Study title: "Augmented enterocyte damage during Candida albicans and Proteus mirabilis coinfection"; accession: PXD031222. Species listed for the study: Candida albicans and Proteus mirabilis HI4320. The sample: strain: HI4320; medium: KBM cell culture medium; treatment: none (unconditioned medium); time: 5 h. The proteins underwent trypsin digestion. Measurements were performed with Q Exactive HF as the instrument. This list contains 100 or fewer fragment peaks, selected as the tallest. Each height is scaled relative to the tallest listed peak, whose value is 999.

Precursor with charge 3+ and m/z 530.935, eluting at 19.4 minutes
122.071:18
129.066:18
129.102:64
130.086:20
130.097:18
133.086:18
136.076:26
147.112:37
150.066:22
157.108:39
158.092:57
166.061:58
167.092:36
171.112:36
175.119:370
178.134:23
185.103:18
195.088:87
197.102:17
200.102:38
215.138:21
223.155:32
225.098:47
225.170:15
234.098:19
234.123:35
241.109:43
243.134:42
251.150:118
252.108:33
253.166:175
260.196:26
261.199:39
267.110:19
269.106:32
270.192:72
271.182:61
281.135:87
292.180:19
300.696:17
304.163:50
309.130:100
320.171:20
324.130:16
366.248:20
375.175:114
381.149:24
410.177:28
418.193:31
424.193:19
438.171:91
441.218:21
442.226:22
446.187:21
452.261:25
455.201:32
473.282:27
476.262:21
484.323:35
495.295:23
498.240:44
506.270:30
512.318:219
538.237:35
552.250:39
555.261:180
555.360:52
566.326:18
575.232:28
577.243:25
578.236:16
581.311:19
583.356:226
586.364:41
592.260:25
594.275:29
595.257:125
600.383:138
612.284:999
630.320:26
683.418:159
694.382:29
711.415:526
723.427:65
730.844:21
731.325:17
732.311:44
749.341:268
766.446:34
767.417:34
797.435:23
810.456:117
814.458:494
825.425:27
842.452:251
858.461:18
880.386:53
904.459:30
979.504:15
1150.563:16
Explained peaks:
| m/z | ion |
|---|---|
| 157.11 | y1-H2O |
| 158.09 | y1-NH3 |
| 167.09 | internal-HG-CO |
| 175.12 | y1 |
| 195.09 | internal-HG |
| 200.10 | internal-AQ |
| 215.14 | internal-LE-CO |
| 241.11 | y4-NH3^2+ |
| 243.13 | internal-LE |
| 252.11 | internal-HGG |
| 253.17 | b2-NH3 |
| 267.11 | internal-HE |
| 269.11 | internal-MH |
| 270.19 | b2 |
| 292.18 | b5^2+ |
| 304.16 | y2 |
| 309.13 | internal-HGGG |
| 324.13 | internal-GHE |
| 366.25 | b3-NH3 |
| 375.18 | y7^2+ |
| 381.15 | internal-GGHE |
| 424.19 | y3-NH3 |
| 441.22 | y3 |
| 442.23 | internal-LEAQ |
| 484.32 | a4 |
| 495.30 | b4-NH3 |
| 498.24 | y4 |
| 512.32 | b4 |
| 538.24 | y5-NH3 |
| 555.26 | y5 |
| 555.36 | a5 |
| 566.33 | b5-NH3 |
| 583.36 | b5 |
| 594.28 | y6-H2O |
| 595.26 | y6-NH3 |
| 612.28 | y6 |
| 683.42 | a6 |
| 694.38 | b6-NH3 |
| 711.42 | b6 |
| 730.84 | y13-NH3^2+ |
| 731.33 | y7-H2O |
| 732.31 | y7-NH3 |
| 749.34 | y7 |
| 814.46 | a7 |
| 825.43 | b7-NH3 |
| 842.45 | b7 |
| 880.39 | y8 |
| 979.50 | b8 |
Top hit: IRLEAQMHGGGHER (confident)
PTMs: none
Molecular formula: C65H107N25O20S
Share of listed intensity explained: 74%
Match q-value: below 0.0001
Source protein: Cysteine desulfurase IscS (iscS, B4EZU8)
Neutral mass: 1589.783 Da
Residues the ladder does not order: I1-R2, L3-E4